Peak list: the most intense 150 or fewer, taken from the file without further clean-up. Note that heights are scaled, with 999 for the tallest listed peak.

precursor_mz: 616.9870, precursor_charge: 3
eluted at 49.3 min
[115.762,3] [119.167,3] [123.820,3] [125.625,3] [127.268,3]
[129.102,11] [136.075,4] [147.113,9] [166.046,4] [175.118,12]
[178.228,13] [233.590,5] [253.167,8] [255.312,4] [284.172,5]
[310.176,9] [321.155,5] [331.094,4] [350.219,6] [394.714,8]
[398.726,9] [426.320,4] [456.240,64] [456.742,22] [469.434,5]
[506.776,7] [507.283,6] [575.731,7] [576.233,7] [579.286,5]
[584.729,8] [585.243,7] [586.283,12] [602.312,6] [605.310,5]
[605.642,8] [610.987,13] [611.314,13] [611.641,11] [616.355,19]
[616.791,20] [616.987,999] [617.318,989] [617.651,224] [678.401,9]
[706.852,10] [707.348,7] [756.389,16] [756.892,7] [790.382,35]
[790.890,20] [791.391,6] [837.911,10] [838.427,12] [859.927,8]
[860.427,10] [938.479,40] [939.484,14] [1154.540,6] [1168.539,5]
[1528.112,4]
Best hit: IRGPTRDDMEIQVYR
Est. probability: 99%
Modifications: none; Formula: C78H129N25O25S; Bond coverage: 8 of 14; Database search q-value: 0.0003; Neutral mass: 1847.939 Da
Interpreted peaks: 175.118 (y1), 678.401 (y5), 938.479 (y7), 1168.539 (y9), 790.382 (y13²⁺), 398.726 (b7²⁺), 456.240 (b8²⁺), 586.283 (b10²⁺), 706.852 (b12²⁺), 756.389 (b13²⁺), 837.911 (b14²⁺), 321.155 (y2-NH3), 859.927 (y14-NH3²⁺), 253.167 (b2-NH3), 1154.540 (b10-NH3), 610.987 (parent-H2O³⁺), 616.987 (parent³⁺), 136.075 (imm Y), 456.742 (b8²⁺ M+1), 617.318 (parent³⁺ M+1), 617.651 (parent³⁺ M+2), 707.348 (b12²⁺ M+1), 756.892 (b13²⁺ M+1), 790.890 (y13²⁺ M+1), 791.391 (y13²⁺ M+2), 860.427 (y14-NH3²⁺ M+1), 939.484 (y7 M+1)

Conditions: Proteins were proteolysed with trypsin. Mass spectrometer: Orbitrap Fusion Lumos. Fragmentation method: HCD.